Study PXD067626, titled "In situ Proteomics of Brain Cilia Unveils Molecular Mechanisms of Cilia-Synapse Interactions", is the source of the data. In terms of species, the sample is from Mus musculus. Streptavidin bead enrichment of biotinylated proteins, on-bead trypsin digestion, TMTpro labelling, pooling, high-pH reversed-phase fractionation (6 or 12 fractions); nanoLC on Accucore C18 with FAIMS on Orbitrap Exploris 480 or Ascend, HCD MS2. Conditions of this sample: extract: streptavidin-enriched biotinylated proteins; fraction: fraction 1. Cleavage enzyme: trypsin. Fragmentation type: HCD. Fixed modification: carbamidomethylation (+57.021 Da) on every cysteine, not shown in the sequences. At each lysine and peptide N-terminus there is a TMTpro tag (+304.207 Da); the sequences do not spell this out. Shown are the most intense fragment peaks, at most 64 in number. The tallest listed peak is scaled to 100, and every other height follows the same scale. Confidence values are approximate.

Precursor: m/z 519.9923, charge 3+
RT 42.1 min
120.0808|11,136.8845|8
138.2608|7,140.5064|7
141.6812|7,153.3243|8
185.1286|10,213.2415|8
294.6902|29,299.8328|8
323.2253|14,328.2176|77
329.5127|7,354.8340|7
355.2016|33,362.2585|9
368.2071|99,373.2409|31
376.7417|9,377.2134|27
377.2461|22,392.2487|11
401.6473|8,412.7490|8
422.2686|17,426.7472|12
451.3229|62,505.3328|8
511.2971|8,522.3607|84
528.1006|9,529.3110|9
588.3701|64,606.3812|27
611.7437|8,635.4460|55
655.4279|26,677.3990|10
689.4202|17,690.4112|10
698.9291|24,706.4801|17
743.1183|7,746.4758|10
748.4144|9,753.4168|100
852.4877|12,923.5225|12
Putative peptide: SLTM[Oxidation]VALAK
Certainty: very likely, 90%
Modifications: oxidation on M4 | Intensity explained: 44% | Backbone bonds with an ion: 8 of 8 | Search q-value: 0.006 | From protein: Serine beta-lactamase-like protein LACTB, mitochondrial (Lactb, Q9EP89) | Residues: 166-174 | Order not shown by the fragments: none
Peaks accounted for: 185.1286: int AL, 392.2487: b1, 451.3229: y1, 505.3328: b2, 522.3607: y2, 588.3701: b3-H2O, 606.3812: b3, 635.4460: y3, 689.4202: b4-CH4SO, 706.4801: y4, 753.4168: b4, 852.4877: b5, 923.5225: b6